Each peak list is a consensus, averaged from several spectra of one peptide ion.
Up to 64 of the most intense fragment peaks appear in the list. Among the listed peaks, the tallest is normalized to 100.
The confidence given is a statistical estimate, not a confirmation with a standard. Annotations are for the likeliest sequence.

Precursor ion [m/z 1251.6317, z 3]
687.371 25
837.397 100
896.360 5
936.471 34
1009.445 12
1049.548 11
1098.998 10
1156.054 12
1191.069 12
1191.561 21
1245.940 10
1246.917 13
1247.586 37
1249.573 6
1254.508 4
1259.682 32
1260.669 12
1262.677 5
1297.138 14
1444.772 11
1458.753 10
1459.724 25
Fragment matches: 687.371 y12++, 837.397 y7, 896.360 b8, 936.471 y8, 1009.445 b9, 1049.548 y9, 1245.940 prec-NH3+++, 1247.586 b24++, 1259.682 y11, 1260.669 y11 isotope, 1444.772 y13, 1458.753 b28++
Suggested sequence: SSSFPENFLLEALHSTGYSGALANPLIVPEYSVSR
Probability correct: 0.60
Alternatives: none found

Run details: The biological source of the sample is Zea mays. MS/MS fragmentation: CID.